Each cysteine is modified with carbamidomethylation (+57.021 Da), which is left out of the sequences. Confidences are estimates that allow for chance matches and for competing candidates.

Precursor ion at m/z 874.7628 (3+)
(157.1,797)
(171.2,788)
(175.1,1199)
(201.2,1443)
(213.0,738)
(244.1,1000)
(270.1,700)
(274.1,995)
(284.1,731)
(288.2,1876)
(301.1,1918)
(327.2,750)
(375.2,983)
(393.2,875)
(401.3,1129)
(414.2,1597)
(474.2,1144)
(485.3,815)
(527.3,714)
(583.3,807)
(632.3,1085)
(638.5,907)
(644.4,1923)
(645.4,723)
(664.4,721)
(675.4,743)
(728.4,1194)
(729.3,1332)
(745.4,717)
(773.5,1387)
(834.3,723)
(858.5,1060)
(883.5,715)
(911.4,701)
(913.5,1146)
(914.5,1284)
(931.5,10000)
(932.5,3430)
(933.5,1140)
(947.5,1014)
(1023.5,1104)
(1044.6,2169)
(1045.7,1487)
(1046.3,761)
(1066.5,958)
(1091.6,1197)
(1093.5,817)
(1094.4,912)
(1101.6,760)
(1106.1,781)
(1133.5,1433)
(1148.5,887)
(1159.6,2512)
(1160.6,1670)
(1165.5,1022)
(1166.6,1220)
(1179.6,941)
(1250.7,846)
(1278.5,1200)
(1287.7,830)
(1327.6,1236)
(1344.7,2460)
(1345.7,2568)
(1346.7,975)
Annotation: y1 +R (175.1), y2 +I (288.2), y3 +I (401.3), y3^2 (201.2), y5 +NE (644.4), y6 +E (773.5), y8 +GT (931.5), y9 +L (1044.6), y10 +D (1159.6), y11 +Q (1287.7), y12 +G (1344.7), y20^2 (1101.6), b3 +ESG (274.1), b8 (834.3), b9 +I (947.5), b9^2 (474.2), b10 +F (1094.4), b11 +A (1165.5), b11^2 (583.3), b12 +I (1278.5), y1-H2O (157.1), y8-H2O (913.5), y8-NH3 (914.5), y12-NH3 (1327.6), b11-NH3 (1148.5), a4 (393.2), a10 (1066.5), b7-H2O or y13^2 (729.3), y5 M+1 (645.4), y8 M+1 (932.5), y9 M+1 (1045.7), y10 M+1 (1160.6), y12 M+1 (1345.7)
Best match: ESGFPDNSIFAIGQDLGTENEIIR (99%)
Mods: none | Calculated mass: 2621.2609 Da | Share of listed intensity explained: 64% | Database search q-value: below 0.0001 | Protein's organism: Nitrosopumilus maritimus | Neutral mass: 2621.267 Da | Residues the ladder does not order: E1-G3, P5-S8, G17-T18, N20-E21

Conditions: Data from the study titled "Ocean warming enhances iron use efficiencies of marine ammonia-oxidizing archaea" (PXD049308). The analysed material came from Nitrosopumilus maritimus SCM1. Experimental condition: strain: SCM1; material: whole cells; medium: trace metal clean medium with 1 mM ammonia. Peptides were generated by digestion with trypsin. Which instrument? Orbitrap Fusion. The fragment scans are low resolution (about ±0.5 m/z).